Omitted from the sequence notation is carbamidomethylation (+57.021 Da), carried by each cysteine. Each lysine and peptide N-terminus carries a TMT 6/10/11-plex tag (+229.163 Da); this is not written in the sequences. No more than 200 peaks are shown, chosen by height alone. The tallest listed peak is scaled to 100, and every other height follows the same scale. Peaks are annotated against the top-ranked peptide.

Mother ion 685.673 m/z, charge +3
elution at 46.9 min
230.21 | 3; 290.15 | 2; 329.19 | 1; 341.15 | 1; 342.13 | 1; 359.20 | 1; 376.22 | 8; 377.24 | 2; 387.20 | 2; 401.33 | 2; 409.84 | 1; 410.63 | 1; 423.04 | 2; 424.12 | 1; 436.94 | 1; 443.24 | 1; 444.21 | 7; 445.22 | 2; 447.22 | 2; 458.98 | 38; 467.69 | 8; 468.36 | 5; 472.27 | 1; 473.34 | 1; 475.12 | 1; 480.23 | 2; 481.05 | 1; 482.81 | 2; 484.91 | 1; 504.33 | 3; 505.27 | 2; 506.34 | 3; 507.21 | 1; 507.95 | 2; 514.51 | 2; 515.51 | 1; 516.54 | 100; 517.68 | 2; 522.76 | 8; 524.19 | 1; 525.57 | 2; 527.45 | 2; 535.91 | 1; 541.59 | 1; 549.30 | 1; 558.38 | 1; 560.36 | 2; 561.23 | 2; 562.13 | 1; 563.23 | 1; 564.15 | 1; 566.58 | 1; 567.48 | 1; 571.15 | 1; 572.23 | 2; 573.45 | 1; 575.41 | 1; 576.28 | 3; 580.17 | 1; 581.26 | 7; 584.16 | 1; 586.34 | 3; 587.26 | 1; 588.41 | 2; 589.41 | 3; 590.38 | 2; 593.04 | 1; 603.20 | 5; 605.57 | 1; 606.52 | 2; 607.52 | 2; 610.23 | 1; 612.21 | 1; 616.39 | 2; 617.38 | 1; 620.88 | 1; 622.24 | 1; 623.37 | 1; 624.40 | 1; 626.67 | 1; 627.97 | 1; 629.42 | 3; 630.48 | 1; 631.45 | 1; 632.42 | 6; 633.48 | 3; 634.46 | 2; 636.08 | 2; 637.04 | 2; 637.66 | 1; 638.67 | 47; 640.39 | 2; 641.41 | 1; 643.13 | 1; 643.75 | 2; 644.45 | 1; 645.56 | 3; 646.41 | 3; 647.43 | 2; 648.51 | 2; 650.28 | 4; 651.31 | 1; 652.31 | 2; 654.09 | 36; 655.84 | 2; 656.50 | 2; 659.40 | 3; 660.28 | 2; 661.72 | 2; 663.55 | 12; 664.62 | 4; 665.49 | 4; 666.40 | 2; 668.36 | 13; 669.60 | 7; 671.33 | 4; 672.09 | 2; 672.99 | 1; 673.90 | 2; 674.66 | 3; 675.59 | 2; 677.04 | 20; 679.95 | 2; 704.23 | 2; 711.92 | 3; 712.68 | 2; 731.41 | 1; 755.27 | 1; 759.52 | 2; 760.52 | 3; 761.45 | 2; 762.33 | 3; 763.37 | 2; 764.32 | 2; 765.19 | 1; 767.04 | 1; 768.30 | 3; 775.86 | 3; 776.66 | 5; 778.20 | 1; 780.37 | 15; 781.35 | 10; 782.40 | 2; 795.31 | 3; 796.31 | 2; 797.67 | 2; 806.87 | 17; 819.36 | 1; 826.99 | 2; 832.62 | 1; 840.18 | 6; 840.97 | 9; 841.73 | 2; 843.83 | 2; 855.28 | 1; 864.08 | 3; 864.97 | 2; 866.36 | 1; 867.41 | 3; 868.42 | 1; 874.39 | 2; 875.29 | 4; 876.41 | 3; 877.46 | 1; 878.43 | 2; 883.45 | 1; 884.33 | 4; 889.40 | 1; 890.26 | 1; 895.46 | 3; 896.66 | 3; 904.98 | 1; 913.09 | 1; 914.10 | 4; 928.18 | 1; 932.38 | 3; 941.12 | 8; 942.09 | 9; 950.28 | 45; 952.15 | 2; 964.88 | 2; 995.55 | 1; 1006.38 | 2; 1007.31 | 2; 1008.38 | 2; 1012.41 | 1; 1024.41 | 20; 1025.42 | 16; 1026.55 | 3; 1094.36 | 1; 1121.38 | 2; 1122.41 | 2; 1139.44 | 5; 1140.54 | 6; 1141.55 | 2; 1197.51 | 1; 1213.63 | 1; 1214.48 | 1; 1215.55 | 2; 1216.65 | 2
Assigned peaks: y3 376.22; y6 780.37; y7 895.46; y8 1024.41; y9 1139.44; y11(2+) 806.87; y12(2+) 864.08; b2 444.21; b4(2+) 458.98; b5(2+) 516.54; b7(2+) 638.67; y3 isotope 377.24; b2 isotope 445.22; y6 isotope 781.35; y8 isotope 1025.42
Interpretation: VDKDN(deam)EDFQESNR (prob. 99%)
Modifications: deamidation on N5; Explained intensity: 36%; Bond coverage: 7 of 12; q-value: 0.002; Protein match: Ceruloplasmin (CP, P00450); Species: Homo sapiens; Precursor neutral mass: 2053.997 Da; Residues whose order the peaks leave open: K3-D4, F8-E10, S11-R13

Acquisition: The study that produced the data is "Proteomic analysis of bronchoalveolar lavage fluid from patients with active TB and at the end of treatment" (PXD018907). The sample comes from Homo sapiens. Exploratory study of the host proteome in bronchoalveolar lavage fluid supernatant from tuberculosis patients, comparing active pretreatment TB cases with clinically cured patients at the end of standard 6-month therapy (one of whom later relapsed). All ten patient samples were multiplexed in a single TMT 10-plex set and fractionated into 10 fractions before LC-MS. Conditions of this sample: material: bronchoalveolar lavage fluid supernatant; mixed groups: active TB pretreatment and end of treatment in one TMT set; extract: albumin and IgG depleted, C18 StageTip fractionated peptides; fraction: fraction 1. Protease for the digest: trypsin. Recorded with CID fragmentation (instrument: Orbitrap Fusion Lumos). Expect fragment mass errors of up to 0.5 m/z.